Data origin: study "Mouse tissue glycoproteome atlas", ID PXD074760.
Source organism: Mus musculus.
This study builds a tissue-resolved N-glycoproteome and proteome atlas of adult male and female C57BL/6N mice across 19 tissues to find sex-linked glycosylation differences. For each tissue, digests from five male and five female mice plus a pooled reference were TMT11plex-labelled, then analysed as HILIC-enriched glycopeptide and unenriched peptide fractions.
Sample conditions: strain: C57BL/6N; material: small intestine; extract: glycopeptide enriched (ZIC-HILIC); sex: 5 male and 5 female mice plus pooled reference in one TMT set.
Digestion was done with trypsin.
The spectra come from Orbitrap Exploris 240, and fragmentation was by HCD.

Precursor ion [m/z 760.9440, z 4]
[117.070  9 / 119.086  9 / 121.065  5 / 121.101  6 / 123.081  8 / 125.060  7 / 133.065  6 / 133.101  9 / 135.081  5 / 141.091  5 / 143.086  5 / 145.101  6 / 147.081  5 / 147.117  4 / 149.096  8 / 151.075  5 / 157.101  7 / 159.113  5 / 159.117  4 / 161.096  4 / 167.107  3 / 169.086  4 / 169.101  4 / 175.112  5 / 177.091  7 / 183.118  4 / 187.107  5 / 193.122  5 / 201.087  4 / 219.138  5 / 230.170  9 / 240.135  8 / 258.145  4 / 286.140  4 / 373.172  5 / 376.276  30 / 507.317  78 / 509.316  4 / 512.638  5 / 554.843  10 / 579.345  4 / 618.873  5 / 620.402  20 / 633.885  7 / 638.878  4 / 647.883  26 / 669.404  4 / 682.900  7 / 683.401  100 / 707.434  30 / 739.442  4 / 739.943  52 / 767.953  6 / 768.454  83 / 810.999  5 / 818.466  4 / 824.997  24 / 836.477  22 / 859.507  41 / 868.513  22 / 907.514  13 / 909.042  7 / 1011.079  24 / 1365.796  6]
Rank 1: (+229.16)-LK(+229.16)GYTSWAIGLSVADLAESIMK(+229.16), probability 99%
Modified residues: a TMT 6/10/11-plex tag on the N-terminus, a TMT 6/10/11-plex tag on K2 and a TMT 6/10/11-plex tag on K22; Calculated monoisotopic mass: 3039.7287 Da; Intensity explained: 76%; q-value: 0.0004; Source protein: L-lactate dehydrogenase A chain (Ldha, P06151); Protein positions: 244-265; Protein's organism: Mus musculus; Order not shown by the fragments: L1-S6, V13-D15
Peak identities: 159.113 -> int(SV-CO); 187.107 -> int(SV); 201.087 -> int(AE); 230.170 -> cleaved tag; 240.135 -> int(GLS-H2O); 258.145 -> int(GLS); 286.140 -> int(VAD); 373.172 -> int(SVAD); 376.276 -> y1; 507.317 -> y2; 554.843 -> b6(2+); 620.402 -> y3; 638.878 -> b7-H2O(2+); 647.883 -> b7(2+); 683.401 -> b8(2+); 707.434 -> y4; 739.943 -> b9(2+); 768.454 -> b10(2+); 818.466 -> y5-H2O; 824.997 -> b11(2+); 836.477 -> y5; 859.507 -> b12-H2O(2+); 868.513 -> b12(2+); 907.514 -> y6; 909.042 -> b13-H2O(2+); 1011.079 -> b15(2+); 1365.796 -> b8